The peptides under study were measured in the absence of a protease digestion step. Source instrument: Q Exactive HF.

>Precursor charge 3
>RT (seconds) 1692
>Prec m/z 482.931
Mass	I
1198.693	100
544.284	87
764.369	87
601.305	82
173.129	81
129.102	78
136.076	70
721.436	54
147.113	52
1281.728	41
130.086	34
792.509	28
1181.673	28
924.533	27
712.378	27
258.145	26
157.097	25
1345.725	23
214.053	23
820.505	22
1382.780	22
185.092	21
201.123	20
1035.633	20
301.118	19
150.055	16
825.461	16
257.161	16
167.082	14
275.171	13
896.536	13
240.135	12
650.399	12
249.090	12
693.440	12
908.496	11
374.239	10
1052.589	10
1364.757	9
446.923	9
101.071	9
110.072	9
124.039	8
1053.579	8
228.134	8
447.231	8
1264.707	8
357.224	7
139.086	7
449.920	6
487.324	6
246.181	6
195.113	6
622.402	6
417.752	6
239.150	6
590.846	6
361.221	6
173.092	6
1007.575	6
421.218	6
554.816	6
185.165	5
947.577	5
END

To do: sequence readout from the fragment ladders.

Since the precursor at m/z 482.931 has charge 3+, its neutral mass is 1445.771 Da.

The y ladder begins at 19.018 (water plus a proton) and is read from the C-terminus:
y1 147.113: +128.095 = K
y2 275.171: +128.058 = Q
y3 374.239: +99.068 = V
y4 487.324: +113.085 = L/I
y ion 1035.633: +548.309 = a gap, left open
y ion 1198.693: +163.060 = Y
y ion 1345.725: +147.032 = M(+15.99)
The gap from the last y ion to the whole peptide (MH+) is 101.05, which corresponds to T

Combined: TM[+15.9949]Y<gap 548.309>LVQK. These steps give only the mass of each gap. L is written for L/I.

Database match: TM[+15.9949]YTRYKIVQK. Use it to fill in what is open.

- TRYK: calculated 548.307, observed 548.309
The peptide's calculated mass is 1445.770 Da.

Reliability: 0.99
Annotated peaks: 101.071 -> imm(Q); 129.102 -> y1-H2O; 130.086 -> y1-NH3; 136.076 -> imm(Y); 147.113 -> y1; 185.092 -> b2-CH4SO; 249.090 -> b2; 257.161 -> y2-H2O; 258.145 -> y2-NH3; 275.171 -> y2; 374.239 -> y3; 421.218 -> YTR internal; 487.324 -> y4; 590.846 -> y9-H2O(2+); 1035.633 -> y8; 1181.673 -> y9-NH3; 1198.693 -> y9; 1281.728 -> y10-CH4SO; 1345.725 -> y10
Looks chimeric with: TVRPPVAVK/2 at m/z 483.81, with 201.123 -> b2; 246.181 -> y2; 357.224 -> b3; 650.399 -> b6; 721.436 -> b7; 820.505 -> b8